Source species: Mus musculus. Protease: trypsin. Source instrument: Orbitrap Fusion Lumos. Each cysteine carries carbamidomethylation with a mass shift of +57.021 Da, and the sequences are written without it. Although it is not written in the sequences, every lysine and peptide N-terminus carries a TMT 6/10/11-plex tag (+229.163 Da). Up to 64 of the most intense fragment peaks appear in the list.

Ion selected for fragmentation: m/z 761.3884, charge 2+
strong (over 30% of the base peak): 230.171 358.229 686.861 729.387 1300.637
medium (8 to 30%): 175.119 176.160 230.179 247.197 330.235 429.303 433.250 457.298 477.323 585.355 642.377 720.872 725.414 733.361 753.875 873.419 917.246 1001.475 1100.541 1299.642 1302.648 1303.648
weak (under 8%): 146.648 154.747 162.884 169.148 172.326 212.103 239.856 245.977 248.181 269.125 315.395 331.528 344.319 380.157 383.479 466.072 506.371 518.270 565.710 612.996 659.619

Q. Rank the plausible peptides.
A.
1. QVQGM[Oxidation]QSSQQR, probability 99%

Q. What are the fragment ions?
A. 175.119: y1; 518.270: y4; 733.361: y6; 358.229: b1; 457.298: b2; 585.355: b3; 642.377: b4; 873.419: y8-CH4SO; 1001.475: y9-CH4SO; 1100.541: y10-CH4SO; 725.414: b5-CH4SO; 330.235: a1; 429.303: a2; 729.387: prec-CH4SO²⁺; 230.171: whole tag

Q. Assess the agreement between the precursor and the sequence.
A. Since the calculated m/z is 761.3857, the error works out to +3.6 ppm.

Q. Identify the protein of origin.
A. V-type proton ATPase subunit G 2 (Atp6v1g2, Q9WTT4), residues 80 to 90.

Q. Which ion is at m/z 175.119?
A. The ion y1 gives the peak at m/z 175.119; it corresponds to the last residue (R), charge 1+.

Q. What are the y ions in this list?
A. y1, y4 and y6.